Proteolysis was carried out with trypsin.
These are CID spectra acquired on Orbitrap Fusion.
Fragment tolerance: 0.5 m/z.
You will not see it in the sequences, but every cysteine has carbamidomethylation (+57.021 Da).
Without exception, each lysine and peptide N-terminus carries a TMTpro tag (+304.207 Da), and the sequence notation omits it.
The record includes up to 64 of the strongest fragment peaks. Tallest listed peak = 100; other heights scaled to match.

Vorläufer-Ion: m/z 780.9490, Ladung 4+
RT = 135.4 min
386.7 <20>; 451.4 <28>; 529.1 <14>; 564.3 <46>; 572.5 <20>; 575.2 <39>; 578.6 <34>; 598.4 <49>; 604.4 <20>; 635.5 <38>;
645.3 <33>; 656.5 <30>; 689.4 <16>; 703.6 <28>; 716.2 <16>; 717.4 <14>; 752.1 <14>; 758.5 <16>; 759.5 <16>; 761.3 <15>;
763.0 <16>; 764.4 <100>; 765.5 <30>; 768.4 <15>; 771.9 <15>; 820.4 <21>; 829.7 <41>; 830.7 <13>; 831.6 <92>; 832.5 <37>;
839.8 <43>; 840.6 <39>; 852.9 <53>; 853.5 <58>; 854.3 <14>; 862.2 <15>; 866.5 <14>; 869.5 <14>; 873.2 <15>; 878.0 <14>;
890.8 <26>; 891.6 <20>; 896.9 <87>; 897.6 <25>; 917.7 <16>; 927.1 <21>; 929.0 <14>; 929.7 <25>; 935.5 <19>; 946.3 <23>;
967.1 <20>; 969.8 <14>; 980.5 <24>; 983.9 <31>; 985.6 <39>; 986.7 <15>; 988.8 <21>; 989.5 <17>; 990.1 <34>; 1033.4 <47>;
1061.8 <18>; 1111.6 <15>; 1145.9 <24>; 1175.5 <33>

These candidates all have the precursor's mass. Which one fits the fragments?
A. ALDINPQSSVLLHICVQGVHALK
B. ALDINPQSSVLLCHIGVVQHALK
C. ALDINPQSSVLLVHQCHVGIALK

Answer B: ALDINPQSSVLLCHIGVVQHALK. Matching the b and y ions to the spectrum gives 25 for A, 28 for B and 20 for C.

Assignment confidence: near certain, 99%
Interpreted peaks:
- 451.4: y1
- 564.3: y2
- 635.5: y3
- 578.6: y8++
- 703.6: y10++
- 896.9: y13++
- 598.4: y13+++
- 946.3: y14++
- 989.5: y15++
- 1033.4: y16++
- 1145.9: y18++
- 764.4: y18+++
- 604.4: b3
- 831.6: b5
- 927.1: b14++
- 983.9: b15++
- 1061.8: b17++
- 1111.6: b18++
- 1175.5: b19++
- 829.7: b20+++
- 853.5: b21+++
- 689.4: y16+++ or a4
- 839.8: y12++ or y20+++
- 832.5: b5 iso1